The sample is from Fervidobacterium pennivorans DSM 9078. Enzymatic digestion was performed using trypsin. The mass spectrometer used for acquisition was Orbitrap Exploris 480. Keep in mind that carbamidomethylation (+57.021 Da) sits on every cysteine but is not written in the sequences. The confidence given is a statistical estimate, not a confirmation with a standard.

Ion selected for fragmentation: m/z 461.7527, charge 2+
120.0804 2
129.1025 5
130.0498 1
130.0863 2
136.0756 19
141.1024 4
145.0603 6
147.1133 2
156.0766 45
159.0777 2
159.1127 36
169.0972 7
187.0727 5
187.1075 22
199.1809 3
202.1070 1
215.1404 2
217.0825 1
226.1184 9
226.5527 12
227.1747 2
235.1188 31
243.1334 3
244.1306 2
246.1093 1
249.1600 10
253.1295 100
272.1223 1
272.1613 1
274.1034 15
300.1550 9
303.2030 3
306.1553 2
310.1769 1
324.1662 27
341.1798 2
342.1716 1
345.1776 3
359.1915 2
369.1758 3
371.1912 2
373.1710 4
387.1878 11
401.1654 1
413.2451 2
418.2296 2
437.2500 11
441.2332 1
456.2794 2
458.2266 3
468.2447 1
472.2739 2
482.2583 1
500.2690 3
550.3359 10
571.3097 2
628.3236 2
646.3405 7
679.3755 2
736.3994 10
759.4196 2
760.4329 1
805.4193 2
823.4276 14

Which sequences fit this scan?
  VSGELIAPH | 99%

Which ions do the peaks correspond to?
| m/z | ion |
|---|---|
| 253.13 | y(2) |
| 156.08 | y(1) |
| 159.11 | a(2) |
| 235.12 | y(2)-H2O |
| 324.17 | y(3) |
| 187.11 | b(2) |
| 274.10 | internal SGE |
| 823.43 | y(8) |
| 437.25 | y(4) |
| 387.19 | internal SGEL |
| 550.34 | y(5) |
| 736.40 | y(7) |
| 300.16 | internal GEL |
| 226.12 | b(3)-H2O |
| 169.10 | b(2)-H2O |
| 145.06 | internal SG |
| 187.07 | internal GE |
| 373.17 | b(4) |
| 243.13 | internal EL |
| 345.18 | a(4) |
| 199.18 | internal LI-CO |
| 244.13 | b(3) |
| 306.16 | y(3)-H2O |
| 159.08 | internal GE-CO |
| 805.42 | y(8)-H2O |
| 227.17 | internal LI |
| 679.38 | y(6) |
| 215.14 | internal EL-CO |
| 468.24 | b(5)-H2O |

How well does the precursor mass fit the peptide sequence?
Expected m/z 461.7533; deviation -1.2 ppm.

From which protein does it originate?
2-oxoacid:ferredoxin oxidoreductase, alpha subunit (Ferpe_1631, H9UDU7), residues 365 to 373.

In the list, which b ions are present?
b2, b3 and b4.